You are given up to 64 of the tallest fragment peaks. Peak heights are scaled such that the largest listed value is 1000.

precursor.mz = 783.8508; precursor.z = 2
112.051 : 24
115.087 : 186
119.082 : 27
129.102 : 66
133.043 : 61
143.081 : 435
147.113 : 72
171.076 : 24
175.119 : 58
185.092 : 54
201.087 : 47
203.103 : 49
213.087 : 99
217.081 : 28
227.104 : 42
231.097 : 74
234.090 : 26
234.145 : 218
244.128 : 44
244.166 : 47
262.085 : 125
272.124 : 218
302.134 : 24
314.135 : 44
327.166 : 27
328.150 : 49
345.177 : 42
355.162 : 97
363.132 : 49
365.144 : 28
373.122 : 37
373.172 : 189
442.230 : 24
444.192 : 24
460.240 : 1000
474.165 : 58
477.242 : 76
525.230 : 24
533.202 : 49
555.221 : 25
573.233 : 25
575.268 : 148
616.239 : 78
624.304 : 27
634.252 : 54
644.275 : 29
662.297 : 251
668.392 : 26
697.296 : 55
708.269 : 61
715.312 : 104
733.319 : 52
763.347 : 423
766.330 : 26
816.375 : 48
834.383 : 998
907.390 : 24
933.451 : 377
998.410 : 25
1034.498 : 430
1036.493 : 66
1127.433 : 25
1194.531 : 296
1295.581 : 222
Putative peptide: AAETC[Carbamidomethyl]TVATSDPESK
Chance of being right: 0.99
Modified residues: carbamidomethylation on C5
Formula: C62H103N17O28S
Share of listed intensity explained: 88%
Bond coverage: 12 of 14
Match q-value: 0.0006
Source protein: VSP (GL50803_0032933, A0A644F5M7)
Protein positions: 18-32
Organism: Giardia intestinalis
Matched peaks:
115.087	a(2)+
129.102	y(1)-H2O+
133.043	imm. C(cam)
143.081	b(2)+
147.113	y(1)+
185.092	internal DP-CO
201.087	internal AE
203.103	internal ET-CO
213.087	internal DP
217.081	internal ES
227.104	internal PE
231.097	internal ET
234.090	internal TC[Carbamidomethyl]-CO
234.145	y(2)+
244.128	a(3)+
262.085	internal TC[Carbamidomethyl]
272.124	b(3)+
302.134	internal AET
314.135	internal PES
345.177	y(3)-H2O+
355.162	b(4)-H2O+
363.132	internal TC[Carbamidomethyl]T
373.172	b(4)+
442.230	y(4)-H2O+
460.240	y(4)+
533.202	b(5)+
575.268	y(5)+
616.239	b(6)-H2O+
634.252	b(6)+
662.297	y(6)+
715.312	b(7)-H2O+
733.319	b(7)+
763.347	y(7)+
816.375	y(8)-H2O+
834.383	y(8)+
933.451	y(9)+
1034.498	y(10)+
1194.531	y(11)+
1295.581	y(12)+

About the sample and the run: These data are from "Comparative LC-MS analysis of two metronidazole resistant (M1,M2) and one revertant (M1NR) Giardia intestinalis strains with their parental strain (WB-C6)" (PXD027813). Sample: Giardia lamblia ATCC 50803. Conditions of this sample: material: trophozoite cells; medium: TYI-S-33; strain: WB-C6; genotype: parental, metronidazole sensitive. Proteins were proteolysed with trypsin. These are HCD spectra acquired on Q Exactive Plus.